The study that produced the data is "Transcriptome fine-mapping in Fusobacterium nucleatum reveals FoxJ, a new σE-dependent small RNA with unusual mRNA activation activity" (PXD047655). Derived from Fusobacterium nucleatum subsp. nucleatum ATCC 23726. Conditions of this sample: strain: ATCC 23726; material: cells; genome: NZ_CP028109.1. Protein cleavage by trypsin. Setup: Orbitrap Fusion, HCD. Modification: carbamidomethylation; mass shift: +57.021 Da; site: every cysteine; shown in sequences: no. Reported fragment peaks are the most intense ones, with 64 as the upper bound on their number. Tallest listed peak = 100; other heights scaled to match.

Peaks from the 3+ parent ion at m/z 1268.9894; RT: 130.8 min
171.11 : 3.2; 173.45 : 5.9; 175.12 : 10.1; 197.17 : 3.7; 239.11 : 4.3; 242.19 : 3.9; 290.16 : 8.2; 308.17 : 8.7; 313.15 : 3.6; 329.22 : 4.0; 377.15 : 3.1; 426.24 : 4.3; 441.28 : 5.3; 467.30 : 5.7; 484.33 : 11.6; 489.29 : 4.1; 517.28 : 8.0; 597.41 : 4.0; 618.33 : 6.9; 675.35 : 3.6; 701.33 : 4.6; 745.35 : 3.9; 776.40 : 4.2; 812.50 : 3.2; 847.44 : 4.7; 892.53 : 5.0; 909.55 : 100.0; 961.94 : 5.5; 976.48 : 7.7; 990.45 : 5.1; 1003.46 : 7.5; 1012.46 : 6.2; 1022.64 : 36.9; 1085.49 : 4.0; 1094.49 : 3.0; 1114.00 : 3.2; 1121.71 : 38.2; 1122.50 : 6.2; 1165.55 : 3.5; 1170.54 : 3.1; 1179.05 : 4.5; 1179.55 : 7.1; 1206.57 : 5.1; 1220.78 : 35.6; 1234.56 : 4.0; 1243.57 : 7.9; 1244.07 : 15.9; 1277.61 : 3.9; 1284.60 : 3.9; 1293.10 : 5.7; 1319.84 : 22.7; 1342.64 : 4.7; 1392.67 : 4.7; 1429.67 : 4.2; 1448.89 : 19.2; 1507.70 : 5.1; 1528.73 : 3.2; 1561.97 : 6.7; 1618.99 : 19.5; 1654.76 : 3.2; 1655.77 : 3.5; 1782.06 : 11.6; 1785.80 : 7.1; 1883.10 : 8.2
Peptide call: KLSGMTGTAETEATEFMHTYGLEVVVIPTNLPVIR (99%)
Elemental formula: C169H274N42O53S2; Explained intensity: 89%; Taxon: Fusobacterium nucleatum; Residues whose order the peaks leave open: K1-L2, G4-M5, T11-E12, T14-E15, T29-N30, P32-I34
Ions assigned: 909.55 y8; 1121.71 y10; 1022.64 y9; 1220.78 y11; 1319.84 y12; 1618.99 y15; 1448.89 y13; 1244.07 b23^2 isotope; 484.33 y4; 1782.06 y16; 175.12 y1; 1883.10 y17; 517.28 b5; 1243.57 b23^2; 976.48 b10; 1003.46 b19-18^2; 1785.80 b17; 1179.55 b22^2 isotope; 618.33 b6; 1561.97 y14; 1012.46 b19^2; 1122.50 b21^2; 1293.10 b24^2; 467.30 y4-17; 961.94 b18^2; 1206.57 b12; 1507.70 b15; 892.53 y8-17; 847.44 b9; 1342.64 b25^2; 1179.05 b22^2; 426.24 int. IPTN; 239.11 int. HT; 776.40 b8; 489.29 a5; 597.41 y5; 329.22 b3; 1234.56 b23-18^2; 242.19 b2; 1284.60 b24-17^2; 1277.61 b13; 745.35 b15-18^2; 675.35 b7; 313.15 int. PTN; 1655.77 b16 isotope; 1114.00 b21-17^2; 171.11 int. GL; 812.50 y7; 1654.76 b16; 377.15 int. SGMT